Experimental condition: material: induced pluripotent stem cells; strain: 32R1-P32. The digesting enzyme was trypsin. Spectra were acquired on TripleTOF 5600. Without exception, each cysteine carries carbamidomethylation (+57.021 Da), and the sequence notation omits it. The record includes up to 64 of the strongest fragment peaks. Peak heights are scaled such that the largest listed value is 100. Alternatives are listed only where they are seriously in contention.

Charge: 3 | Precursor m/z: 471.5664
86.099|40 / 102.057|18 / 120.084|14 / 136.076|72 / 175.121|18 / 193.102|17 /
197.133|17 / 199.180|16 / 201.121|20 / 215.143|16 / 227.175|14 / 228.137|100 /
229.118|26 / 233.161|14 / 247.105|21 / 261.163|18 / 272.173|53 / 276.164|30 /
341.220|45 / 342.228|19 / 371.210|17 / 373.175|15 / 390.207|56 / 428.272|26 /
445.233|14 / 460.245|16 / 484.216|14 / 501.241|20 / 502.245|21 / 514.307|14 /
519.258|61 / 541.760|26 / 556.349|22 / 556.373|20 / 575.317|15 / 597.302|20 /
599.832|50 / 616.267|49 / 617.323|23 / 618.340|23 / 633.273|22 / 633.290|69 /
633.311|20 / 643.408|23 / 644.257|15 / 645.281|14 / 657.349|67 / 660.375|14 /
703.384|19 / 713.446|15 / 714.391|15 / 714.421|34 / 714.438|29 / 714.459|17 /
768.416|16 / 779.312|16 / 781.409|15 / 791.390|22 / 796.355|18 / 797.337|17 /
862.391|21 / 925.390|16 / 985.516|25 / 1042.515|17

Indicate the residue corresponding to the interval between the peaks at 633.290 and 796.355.
Measured gap 163.065 versus residue mass 163.063: a match to tyrosine (Y).

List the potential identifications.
{"VQIFEYNENTR": "90%"}

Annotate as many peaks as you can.
ion	m/z
imm. L/I	86.099
imm. Y	136.076
y1	175.121
b2	228.137
y2	276.164
b3	341.220
y3	390.207
y4-H2O	501.241
y4	519.258
y5-NH3	616.267
b5	617.323
y5	633.290
y6	796.355
y7	925.390

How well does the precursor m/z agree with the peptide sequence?
Referenced to the computed m/z of 471.5650, the error is +3.0 ppm.

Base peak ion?
That's b2 at m/z 228.137, in other words the first 2 residues (VQ), charge 1+.